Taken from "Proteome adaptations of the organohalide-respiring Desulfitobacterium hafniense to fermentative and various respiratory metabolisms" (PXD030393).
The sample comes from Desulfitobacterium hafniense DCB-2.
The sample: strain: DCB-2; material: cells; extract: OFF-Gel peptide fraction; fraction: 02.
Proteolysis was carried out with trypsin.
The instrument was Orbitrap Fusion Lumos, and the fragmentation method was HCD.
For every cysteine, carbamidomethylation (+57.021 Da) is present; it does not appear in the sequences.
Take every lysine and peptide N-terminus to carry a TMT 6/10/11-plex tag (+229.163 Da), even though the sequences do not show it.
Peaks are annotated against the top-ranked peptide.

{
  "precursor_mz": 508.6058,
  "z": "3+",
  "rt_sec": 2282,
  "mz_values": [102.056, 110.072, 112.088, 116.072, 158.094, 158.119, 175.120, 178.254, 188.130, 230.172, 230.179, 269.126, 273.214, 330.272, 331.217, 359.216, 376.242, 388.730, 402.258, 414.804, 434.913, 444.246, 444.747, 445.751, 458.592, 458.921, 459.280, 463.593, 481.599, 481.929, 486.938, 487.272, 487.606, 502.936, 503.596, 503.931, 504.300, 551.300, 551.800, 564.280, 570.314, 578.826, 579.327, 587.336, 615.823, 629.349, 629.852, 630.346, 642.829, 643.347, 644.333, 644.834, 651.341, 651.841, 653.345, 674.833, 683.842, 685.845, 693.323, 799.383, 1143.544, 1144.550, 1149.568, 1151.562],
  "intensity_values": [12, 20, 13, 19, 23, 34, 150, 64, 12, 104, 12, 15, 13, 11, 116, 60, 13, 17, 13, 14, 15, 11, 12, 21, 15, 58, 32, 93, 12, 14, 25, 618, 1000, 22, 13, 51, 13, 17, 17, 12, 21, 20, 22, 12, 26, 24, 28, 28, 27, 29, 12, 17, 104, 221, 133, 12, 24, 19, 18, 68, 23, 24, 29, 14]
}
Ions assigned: 102.056 imm(E); 112.088 imm(R-NH3); 158.094 y1-NH3+; 175.120 y1+; 230.172 intact tag; 331.217 y3++; 359.216 b1+; 388.730 y4++; 445.751 y5++; 459.280 a2+; 487.272 b2+; 570.314 b3-CH4SO+; 587.336 internal NDK; 799.383 b5-CH4SO+
Best match: EQM(ox)NDKER
Reliability: high, 99%
Molecular formula: C56[13C]8H108N16[15N]2O22S
Calculated monoisotopic mass: 1522.7815 Da
Error: +9.2 ppm
Bond coverage: 6 of 7
Source protein: ATPase (Dhaf_4874, B8G0D2)
Location: 77-84
Observed mass: 1522.796 Da
Order not shown by the fragments: K6-E7